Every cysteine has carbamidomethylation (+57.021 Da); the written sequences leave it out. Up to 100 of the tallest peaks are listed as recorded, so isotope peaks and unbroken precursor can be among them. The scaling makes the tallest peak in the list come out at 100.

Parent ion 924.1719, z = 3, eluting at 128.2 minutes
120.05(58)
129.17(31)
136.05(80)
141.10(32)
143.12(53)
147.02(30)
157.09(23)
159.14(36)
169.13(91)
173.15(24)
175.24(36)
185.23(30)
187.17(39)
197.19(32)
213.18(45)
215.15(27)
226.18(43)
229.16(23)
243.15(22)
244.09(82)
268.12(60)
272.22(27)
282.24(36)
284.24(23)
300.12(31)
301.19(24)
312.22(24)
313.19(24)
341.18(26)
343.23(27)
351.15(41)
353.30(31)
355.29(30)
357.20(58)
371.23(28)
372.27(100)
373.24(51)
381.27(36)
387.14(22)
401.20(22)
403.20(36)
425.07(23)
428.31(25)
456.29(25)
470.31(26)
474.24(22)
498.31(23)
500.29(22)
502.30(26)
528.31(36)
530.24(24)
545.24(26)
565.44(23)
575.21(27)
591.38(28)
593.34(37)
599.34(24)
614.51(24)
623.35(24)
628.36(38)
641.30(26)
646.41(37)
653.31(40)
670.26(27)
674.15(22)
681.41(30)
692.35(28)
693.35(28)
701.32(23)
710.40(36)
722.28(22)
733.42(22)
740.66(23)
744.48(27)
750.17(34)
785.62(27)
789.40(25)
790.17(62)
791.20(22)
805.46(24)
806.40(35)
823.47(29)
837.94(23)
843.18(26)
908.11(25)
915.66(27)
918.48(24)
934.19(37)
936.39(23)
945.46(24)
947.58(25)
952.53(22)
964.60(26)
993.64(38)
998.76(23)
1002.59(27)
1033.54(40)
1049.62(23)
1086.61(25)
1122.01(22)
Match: APVIFANEVATGLFGHLVGAIAGGAVYR
Match probability: 0.99
Theoretical neutral mass: 2769.4966 Da
Precursor error: -1.0 ppm
Matched intensity: 24%
Backbone bonds with an ion: 12 of 27
Observed mass: 2769.494 Da
Residues whose order the peaks leave open: A1-P2, N7-V9, A10-L17, V18-G19, A22-G23, G24-Y27
Peak labels:
120.05,Imm-F
136.05,Imm-Y
141.10,a2
157.09,y1-H2O
169.13,b2
175.24,y1
268.12,b3
381.27,b4
500.29,a5
528.31,b5
565.44,y5
599.34,b6
693.35,y7
744.48,y15^2 or b15^2
789.40,y8-NH3
806.40,y8
915.66,y19^2
947.58,b19^2
1033.54,y11
1086.61,y22^2
1122.01,y23^2

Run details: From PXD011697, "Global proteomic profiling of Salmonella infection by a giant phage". Sample species: Salmonella phage SPN3US. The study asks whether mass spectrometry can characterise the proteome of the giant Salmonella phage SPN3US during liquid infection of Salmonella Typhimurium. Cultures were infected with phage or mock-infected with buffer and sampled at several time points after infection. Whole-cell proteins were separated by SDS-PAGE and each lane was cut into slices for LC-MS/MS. Sample details: material: cells; medium: M9CA medium with glucose. Proteins were cut into peptides with trypsin. Measurements were performed with Orbitrap Fusion Lumos as the instrument. Fragment masses are of low resolution, good to about 0.5 m/z.